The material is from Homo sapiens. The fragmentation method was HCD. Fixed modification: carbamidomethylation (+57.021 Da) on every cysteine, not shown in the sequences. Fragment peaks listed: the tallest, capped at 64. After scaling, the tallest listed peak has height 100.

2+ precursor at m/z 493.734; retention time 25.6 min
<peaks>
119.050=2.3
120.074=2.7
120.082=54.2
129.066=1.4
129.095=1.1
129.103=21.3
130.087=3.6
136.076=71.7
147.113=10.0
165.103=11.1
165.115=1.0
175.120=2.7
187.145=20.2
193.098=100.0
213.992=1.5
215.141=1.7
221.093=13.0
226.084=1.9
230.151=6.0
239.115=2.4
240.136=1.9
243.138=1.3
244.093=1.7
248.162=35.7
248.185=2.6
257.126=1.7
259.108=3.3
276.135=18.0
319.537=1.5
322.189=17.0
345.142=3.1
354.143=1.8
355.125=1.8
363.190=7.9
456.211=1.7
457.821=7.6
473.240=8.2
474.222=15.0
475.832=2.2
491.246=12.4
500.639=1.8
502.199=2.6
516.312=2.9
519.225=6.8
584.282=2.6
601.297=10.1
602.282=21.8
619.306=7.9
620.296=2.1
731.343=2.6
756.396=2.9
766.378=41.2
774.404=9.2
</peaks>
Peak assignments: 147.113 -> y1; 248.162 -> y2; 363.190 -> y3; 491.246 -> y4; 619.306 -> y5; 766.378 -> y6; 221.093 -> b2; 129.103 -> y1-H2O; 130.087 -> y1-NH3; 230.151 -> y2-H2O; 473.240 -> y4-H2O; 474.222 -> y4-NH3; 601.297 -> y5-H2O; 602.282 -> y5-NH3; 193.098 -> a2; 244.093 -> int(QD); 257.126 -> int(QQ); 276.135 -> int(FQ); 345.142 -> int(QDT); 519.225 -> int(FQQD); 120.082 -> imm(F); 136.076 -> imm(Y)
Suggested sequence: GYFQQDTK (confidence 0.99)
Elemental formula: C44H63N11O15 | Monoisotopic mass: 985.4505 Da | Explained intensity: 80% | Bond coverage: 6 of 7 | Protein: Lysophospholipid acyltransferase LPCAT4 (LPCAT4, Q643R3) | Neutral mass: 985.453 Da | Residues the ladder does not order: G1-Y2